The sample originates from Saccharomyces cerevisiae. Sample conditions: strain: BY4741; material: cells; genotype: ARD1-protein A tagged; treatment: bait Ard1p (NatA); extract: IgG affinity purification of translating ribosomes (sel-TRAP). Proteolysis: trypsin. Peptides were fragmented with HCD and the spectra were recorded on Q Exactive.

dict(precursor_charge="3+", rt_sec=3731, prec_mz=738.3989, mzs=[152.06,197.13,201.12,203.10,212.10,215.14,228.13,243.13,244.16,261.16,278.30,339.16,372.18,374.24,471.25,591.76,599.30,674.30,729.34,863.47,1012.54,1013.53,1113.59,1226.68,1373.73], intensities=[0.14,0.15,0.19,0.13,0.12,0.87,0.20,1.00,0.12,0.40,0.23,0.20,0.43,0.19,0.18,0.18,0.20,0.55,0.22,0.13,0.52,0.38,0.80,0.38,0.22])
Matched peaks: y9 (1012.54) | y10 +T (1113.59) | y11 +L (1226.68) | y12 +F (1373.73) | b2 +IE (243.13) | b3 +E (372.18) | b4 +V (471.25) | b5 +Q (599.30) | y15-NH3 2+ (863.47) | a2 (215.14) | internal-VQ (228.13) | internal-FL (261.16)
Putative peptide: IEEVQLQFLTGNTELTHLK (0.90)
Modifications: none
Formula: C99H161N25O32
Theoretical neutral mass: 2212.1739 Da
Precursor mass error: +0.4 ppm
Matched intensity: 66%
Backbone bonds with an ion: 8 of 18
Protein: Vacuolar membrane protein PEP3 (PEP3, P27801)
Protein positions: 6-24
Species: Saccharomyces cerevisiae
Measured neutral mass: 2212.175 Da
Order not shown by the fragments: I1-E2, L6-Q7, G11-K19